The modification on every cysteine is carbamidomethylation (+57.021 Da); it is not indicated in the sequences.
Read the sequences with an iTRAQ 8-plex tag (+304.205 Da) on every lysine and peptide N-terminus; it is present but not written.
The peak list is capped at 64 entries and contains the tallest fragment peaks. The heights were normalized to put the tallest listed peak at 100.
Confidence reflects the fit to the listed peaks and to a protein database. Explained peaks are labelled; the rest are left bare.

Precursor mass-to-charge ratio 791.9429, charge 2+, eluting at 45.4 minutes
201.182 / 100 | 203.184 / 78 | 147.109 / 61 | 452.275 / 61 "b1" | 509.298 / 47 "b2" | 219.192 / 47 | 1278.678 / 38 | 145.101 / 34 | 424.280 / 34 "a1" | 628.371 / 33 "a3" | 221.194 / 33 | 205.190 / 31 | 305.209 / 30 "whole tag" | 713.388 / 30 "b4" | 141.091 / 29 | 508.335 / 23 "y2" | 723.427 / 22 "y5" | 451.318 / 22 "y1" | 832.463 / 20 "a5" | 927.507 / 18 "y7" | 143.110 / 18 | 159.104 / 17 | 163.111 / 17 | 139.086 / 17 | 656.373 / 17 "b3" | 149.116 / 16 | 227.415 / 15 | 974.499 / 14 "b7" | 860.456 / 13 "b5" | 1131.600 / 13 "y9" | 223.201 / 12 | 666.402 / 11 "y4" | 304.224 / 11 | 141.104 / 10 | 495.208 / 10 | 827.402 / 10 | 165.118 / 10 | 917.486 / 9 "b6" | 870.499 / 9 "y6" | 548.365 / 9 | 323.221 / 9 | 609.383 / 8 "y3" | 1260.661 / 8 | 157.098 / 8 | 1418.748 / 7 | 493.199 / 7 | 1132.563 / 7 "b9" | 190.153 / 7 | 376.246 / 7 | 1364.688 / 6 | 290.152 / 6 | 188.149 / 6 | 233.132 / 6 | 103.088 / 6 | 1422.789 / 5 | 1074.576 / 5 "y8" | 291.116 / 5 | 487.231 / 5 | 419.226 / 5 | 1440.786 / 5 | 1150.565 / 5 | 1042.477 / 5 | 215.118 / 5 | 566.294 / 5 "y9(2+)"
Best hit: FGFGFGGTGK, probability 0.99
Modifications: only the fixed ones | Formula: C61[13C]14H111N17[15N]2O18 | Calculated mass: 1581.8765 Da | Precursor error: -3.3 ppm | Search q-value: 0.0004 | From protein: ATP-dependent RNA helicase (DDX1, A0A452E6Q6) | Residues: 163-172 | Measured neutral mass: 1581.871 Da | Order not shown by the fragments: none

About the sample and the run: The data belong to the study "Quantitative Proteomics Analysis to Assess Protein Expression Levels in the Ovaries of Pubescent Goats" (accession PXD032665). Species of origin: Capra hircus. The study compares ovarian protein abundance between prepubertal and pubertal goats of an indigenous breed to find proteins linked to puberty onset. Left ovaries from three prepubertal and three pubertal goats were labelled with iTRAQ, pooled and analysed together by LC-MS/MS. The sample: strain: Anhui white goat; material: ovary; itraq mix: prepubertal and pubertal ovaries. Proteolysis: trypsin. Acquired on Q Exactive HF.